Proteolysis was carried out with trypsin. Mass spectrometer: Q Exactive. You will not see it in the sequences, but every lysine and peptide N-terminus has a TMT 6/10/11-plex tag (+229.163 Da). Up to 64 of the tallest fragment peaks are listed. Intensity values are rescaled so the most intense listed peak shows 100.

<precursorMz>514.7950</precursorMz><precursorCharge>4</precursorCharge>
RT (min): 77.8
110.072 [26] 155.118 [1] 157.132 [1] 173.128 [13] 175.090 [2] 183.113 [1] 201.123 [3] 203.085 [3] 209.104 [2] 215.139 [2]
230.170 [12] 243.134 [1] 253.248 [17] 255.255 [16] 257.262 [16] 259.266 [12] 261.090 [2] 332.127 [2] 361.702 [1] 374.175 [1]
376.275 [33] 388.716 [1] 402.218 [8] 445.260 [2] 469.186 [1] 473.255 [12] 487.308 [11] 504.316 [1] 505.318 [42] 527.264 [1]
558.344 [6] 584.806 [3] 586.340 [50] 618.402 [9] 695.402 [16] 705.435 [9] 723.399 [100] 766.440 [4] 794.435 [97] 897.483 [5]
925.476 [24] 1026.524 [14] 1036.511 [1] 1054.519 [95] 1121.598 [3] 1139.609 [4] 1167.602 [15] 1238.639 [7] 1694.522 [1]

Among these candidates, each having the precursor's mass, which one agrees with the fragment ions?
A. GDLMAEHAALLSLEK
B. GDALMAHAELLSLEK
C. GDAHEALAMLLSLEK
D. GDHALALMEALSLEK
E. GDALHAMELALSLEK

The answer is E. Matched b and y ions stand at 7 for A, 9 for B, 7 for C, 9 for D and 13 for E.

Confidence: 0.99
Peak labels:
110.07 H immonium
173.13 internal-LS-CO
175.09 internal-AM-CO
183.11 internal-LS-H2O
201.12 internal-LS
203.09 internal-AM
209.10 internal-HA
215.14 internal-EL-CO
230.17 whole tag
243.13 internal-EL
261.09 internal-ME
332.13 internal-AME
374.18 internal-MEL
376.28 y1
388.72 b6-H2O^2
402.22 b2
445.26 a3
469.19 internal-HAME
473.26 b3
487.31 y2-H2O
505.32 y2
558.34 a4
586.34 b4
618.40 y3
695.40 a5
705.44 y4
723.40 b5
766.44 a6
794.44 b6
897.48 a7
925.48 b7
1026.52 a8
1036.51 b8-H2O
1054.52 b8
1139.61 a9
1167.60 b9
1238.64 b10